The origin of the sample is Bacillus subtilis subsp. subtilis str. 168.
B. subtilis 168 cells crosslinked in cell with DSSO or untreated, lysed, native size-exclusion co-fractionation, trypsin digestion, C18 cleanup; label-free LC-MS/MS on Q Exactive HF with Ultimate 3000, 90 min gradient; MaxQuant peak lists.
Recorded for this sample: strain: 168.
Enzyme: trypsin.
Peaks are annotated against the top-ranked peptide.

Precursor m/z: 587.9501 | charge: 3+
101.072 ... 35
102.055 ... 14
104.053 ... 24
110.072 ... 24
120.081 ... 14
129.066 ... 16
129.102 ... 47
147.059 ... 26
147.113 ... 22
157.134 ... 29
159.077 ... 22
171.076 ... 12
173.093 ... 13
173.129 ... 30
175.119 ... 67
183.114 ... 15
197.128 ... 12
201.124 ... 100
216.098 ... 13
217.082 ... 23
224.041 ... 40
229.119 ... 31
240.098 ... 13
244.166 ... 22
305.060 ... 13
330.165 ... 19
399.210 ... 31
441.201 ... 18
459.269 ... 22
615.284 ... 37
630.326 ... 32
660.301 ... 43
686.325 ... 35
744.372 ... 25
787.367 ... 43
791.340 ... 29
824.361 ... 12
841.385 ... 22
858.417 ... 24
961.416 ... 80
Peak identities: {"y1": 175.119, "y4": 459.269, "y6": 630.326, "y7": 744.372, "y8": 858.417, "b6": 660.301, "b7": 791.340, "y8-NH3": 841.385, "imm. Q": 101.072, "imm. E": 102.055, "imm. M": 104.053}
Peptide call: KGEMVDMINNGNGQVR
P(correct): 90%
Modifications: none; Molecular formula: C70H120N24O25S2; Calculated monoisotopic mass: 1760.8298 Da; Mass error: -0.7 ppm; Matched intensity: 29%; Backbone bonds with an ion: 7 of 15